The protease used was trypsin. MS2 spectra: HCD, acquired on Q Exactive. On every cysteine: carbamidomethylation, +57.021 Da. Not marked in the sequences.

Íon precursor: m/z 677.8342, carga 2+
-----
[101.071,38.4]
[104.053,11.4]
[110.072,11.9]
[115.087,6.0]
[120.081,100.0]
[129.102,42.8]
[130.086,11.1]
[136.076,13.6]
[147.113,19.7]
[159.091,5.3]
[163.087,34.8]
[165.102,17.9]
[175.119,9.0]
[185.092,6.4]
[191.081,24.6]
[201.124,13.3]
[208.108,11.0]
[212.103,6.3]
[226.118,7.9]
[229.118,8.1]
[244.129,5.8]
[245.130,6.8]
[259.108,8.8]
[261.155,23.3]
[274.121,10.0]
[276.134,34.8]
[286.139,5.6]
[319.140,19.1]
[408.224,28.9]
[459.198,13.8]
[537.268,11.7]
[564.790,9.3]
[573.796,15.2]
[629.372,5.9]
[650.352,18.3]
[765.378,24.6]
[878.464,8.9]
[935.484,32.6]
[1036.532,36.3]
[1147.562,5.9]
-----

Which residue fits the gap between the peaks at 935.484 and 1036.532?
Gap 101.048: threonine (T), residue mass 101.048.

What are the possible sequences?
[Carbamyl]-FQTGLDLEFNK
Estimated probability: 90%

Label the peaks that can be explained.
101.07 (Imm-Q) | 120.08 (Imm-F) | 129.10 (y1-H2O) | 130.09 (y1-NH3) | 147.11 (y1) | 163.09 (a1) | 191.08 (b1) | 201.12 (internal-LD-CO) | 229.12 (internal-LD) | 244.13 (y2-NH3) | 261.16 (y2) | 286.14 (internal-GLD) | 319.14 (b2) | 408.22 (y3) | 459.20 (b4-H2O) | 537.27 (y4) | 573.80 (y10-H2O²⁺) | 650.35 (y5) | 765.38 (y6) | 878.46 (y7) | 935.48 (y8) | 1036.53 (y9) | 1147.56 (y10-NH3)

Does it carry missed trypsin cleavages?
No missed cleavages.